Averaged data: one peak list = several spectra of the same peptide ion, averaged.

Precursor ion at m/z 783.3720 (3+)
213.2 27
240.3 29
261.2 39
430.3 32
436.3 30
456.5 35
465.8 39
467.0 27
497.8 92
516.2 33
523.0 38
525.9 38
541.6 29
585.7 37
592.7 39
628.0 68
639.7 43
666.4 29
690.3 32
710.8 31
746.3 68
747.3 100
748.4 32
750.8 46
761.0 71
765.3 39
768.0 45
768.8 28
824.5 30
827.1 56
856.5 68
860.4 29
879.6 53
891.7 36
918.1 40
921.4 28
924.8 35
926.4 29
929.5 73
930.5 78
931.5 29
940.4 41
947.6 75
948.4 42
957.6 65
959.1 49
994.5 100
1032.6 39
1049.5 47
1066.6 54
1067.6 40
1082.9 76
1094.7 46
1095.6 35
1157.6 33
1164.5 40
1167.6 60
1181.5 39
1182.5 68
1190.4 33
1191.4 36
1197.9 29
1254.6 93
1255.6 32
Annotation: 994.5 = y8 | 1157.6 = y9 | 1254.6 = y10 | 628.0 = y10^2+ | 690.3 = b6 | 747.3 = b7 | 860.4 = b8 | 947.6 = b9 | 921.4 = b16^2+ | 929.5 = b9-H2O | 748.4 = b7 iso1 | 948.4 = b9 iso1 | 1255.6 = y10 iso1
Peptide: REFDAAGISFPYPQM(ox)DVNFK
ID confidence: good
Modifications: oxidation on M15; Formula: C107H154N26O32S; Matched intensity: 25%; Protein match: Small-conductance mechanosensitive channel (mscS, P0C0S1)

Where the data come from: Sample source (organism): Escherichia coli. The technique used to fragment the peptides was HCD. MS2 resolution: low (0.5 m/z tolerance).